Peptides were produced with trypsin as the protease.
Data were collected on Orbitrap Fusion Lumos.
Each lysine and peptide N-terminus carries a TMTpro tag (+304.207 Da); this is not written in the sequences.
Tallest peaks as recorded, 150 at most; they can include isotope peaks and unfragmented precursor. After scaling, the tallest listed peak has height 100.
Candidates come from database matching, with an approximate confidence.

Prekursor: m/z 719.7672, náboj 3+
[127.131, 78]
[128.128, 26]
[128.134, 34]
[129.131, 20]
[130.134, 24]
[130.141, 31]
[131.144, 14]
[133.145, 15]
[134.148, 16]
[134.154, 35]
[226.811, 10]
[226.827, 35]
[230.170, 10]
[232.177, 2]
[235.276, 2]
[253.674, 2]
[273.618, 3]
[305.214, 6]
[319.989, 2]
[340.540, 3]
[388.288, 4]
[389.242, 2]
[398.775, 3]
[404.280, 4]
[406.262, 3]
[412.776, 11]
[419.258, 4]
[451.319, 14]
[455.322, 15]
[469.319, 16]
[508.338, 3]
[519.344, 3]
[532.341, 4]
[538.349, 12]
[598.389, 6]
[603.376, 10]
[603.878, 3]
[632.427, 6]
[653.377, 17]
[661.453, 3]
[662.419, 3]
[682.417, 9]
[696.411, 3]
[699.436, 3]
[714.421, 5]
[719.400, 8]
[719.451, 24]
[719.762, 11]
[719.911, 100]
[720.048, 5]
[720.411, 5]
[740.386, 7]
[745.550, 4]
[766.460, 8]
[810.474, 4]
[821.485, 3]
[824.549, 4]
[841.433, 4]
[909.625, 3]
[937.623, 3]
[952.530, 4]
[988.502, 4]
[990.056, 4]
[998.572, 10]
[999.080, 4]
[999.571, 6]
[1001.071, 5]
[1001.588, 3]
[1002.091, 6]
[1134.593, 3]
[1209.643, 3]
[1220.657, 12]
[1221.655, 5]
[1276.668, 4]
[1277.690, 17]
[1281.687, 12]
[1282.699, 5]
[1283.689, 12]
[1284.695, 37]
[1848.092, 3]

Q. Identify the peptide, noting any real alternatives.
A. KSIPGNWIDSK
Est. probability: 99%

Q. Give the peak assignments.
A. 127.13 [tag reporter] | 134.15 [tag reporter] | 128.13 [tag reporter] | 130.14 [tag reporter] | 128.13 [tag reporter] | 130.13 [tag reporter] | 129.13 [tag reporter] | 653.38 [y3] | 134.15 [tag reporter] | 469.32 [b3^2+] | 133.15 [tag reporter] | 451.32 [y1] | 131.14 [tag reporter] | 1220.66 [y8] | 538.35 [y2] | 719.76 [p^3+] | 412.78 [b2^2+] | 603.38 [b6^2+] | 766.46 [y4] | 305.21 [tag ion] | 1221.66 [y8 isotope] | 824.55 [b2] | 810.47 [b9^2+] | 952.53 [y5] | 603.88 [b6^2+ isotope] | 937.62 [b3] | 909.63 [a3] | 696.41 [b7^2+]